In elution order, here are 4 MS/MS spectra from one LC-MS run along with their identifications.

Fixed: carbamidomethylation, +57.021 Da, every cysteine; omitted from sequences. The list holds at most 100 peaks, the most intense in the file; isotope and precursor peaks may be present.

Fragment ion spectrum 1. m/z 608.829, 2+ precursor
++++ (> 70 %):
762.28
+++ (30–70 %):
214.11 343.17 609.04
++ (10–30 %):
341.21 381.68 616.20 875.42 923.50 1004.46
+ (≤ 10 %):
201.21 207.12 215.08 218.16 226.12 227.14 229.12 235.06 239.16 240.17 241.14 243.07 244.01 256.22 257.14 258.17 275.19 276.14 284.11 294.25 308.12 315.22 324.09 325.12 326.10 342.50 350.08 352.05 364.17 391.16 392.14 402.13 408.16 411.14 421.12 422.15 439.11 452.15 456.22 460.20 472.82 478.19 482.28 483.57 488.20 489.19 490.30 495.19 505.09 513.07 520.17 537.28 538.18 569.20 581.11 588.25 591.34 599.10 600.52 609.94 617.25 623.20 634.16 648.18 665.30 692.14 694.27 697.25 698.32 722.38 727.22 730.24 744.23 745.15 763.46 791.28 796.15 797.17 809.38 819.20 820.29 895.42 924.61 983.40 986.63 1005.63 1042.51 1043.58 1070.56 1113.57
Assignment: VRYFGVSNFK (90%)
Cleavages seen: 6 of 9; Source protein: Uncharacterized oxidoreductase YcsN (ycsN, P42972)
Fragment matches: 239.16 b2-NH3, 256.22 b2, 276.14 y2-H2O, 294.25 y2, 495.19 y4, 623.20 b5, 722.38 b6, 809.38 b7, 923.50 b8, 924.61 b8 M+1, 1070.56 b9

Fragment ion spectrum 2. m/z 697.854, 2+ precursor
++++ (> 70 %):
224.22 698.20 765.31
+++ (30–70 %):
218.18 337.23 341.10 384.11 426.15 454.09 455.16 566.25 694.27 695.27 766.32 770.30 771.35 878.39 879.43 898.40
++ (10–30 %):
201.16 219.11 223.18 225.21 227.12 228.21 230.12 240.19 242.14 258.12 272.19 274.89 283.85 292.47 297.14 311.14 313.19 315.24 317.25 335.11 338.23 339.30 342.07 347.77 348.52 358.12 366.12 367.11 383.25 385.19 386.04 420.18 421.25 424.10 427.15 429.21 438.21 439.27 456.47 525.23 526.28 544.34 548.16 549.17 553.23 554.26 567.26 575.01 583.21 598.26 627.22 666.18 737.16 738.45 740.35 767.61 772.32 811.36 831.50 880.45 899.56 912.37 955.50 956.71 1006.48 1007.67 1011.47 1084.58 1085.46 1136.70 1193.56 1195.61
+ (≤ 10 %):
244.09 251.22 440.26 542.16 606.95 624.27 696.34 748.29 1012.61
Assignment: DMHISAAHFIPR (90%)
Cleavages seen: 5 of 11; Source protein: 6-carboxy-5,6,7,8-tetrahydropterin synthase (queD, O31676)
Fragment matches: 272.19 y2, 366.12 b3-H2O, 384.11 b3, 566.25 b5-H2O, 740.35 y6, 811.36 y7, 898.40 y8, 899.56 y8 M+1, 1011.47 y9, 1012.61 y9 M+1

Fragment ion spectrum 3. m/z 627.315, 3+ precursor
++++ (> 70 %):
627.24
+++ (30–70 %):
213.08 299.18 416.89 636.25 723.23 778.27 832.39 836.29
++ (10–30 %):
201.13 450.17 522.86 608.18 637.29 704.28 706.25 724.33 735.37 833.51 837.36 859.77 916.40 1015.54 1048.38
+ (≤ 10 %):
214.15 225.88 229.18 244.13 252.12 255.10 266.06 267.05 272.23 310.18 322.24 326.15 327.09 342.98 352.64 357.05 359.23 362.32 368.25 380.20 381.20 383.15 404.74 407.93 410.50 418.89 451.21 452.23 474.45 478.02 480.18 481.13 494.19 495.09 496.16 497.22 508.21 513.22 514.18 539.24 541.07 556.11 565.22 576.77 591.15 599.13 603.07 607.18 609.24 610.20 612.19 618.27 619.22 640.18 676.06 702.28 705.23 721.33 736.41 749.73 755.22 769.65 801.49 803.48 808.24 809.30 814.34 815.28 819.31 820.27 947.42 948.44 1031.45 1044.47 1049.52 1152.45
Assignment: DLNHQDLPDPVADRFK (99%)
Cleavages seen: 12 of 15; Source protein: Serine acetyltransferase (cysE, Q06750)
Fragment matches: 201.13 a2, 229.18 b2, 342.98 b3, 362.32 b6^2+, 416.89 y7^2+, 450.17 y3, 451.21 y3 M+1, 474.45 y8^2+, 480.18 b4, 481.13 b4 M+1, 522.86 y9^2+, 565.22 y4, 591.15 b5-NH3, 608.18 b5, 618.27 y5-H2O, 636.25 y5, 637.29 y5 M+1, 723.23 b6, 724.33 b6 M+1, 735.37 y6, 736.41 y6 M+1, 814.34 y7-H2O, 819.31 b7-NH3, 820.27 b7-NH3 M+1, 832.39 y7, 833.51 y7 M+1, 836.29 b7, 837.36 b7 M+1, 947.42 y8, 948.44 y8 M+1, 1044.47 y9, 1048.38 b9, 1049.52 b9 M+1

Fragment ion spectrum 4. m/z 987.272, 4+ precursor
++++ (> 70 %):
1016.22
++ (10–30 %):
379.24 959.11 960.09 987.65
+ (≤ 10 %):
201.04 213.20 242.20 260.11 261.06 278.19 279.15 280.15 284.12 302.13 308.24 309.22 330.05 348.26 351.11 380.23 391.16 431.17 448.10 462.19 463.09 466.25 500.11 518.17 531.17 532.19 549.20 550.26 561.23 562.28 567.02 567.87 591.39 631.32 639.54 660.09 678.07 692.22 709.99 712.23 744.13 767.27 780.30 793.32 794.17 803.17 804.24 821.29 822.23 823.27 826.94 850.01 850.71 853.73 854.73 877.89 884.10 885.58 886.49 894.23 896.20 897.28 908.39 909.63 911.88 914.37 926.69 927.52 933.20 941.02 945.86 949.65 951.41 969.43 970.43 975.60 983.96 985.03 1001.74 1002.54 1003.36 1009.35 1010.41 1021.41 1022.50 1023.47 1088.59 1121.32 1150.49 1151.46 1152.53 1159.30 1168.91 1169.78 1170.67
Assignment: M[Oxidation]RELGMLTRPLGDVIAFLPPLASTAEELSEMVAIMK (85%) / MRELGM[Oxidation]LTRPLGDVIAFLPPLASTAEELSEMVAIMK (15%)
The doubt is over which residue is modified.
Cleavages seen: 12 of 35; Source protein: L-Lysine--8-amino-7-oxononanoate transaminase (bioK, P53555)
Fragment matches, assuming the first: 278.19 y2, 391.16 y3, 462.19 y4, 463.09 y4 M+1, 518.17 a4, 561.23 y5, 692.22 y6, 793.32 b14^2+, 821.29 y7, 822.23 y7 M+1, 850.01 b15^2+, 885.58 b16^2+, 908.39 y8, 959.11 y18^2+ or b17^2+, 1021.41 y9, 1022.50 y9 M+1, 1150.49 y10, 1151.46 y10 M+1

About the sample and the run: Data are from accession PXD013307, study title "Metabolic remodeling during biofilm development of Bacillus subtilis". This sample is of Bacillus subtilis subsp. subtilis NCIB 3610 = ATCC 6051 = DSM 10 origin. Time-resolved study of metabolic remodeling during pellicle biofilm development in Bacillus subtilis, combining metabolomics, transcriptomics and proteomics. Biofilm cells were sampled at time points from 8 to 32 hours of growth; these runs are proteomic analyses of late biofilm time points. The proteins underwent trypsin digestion. The method of fragmentation was HCD. Low-resolution MS/MS; allow 0.5 m/z on fragment masses.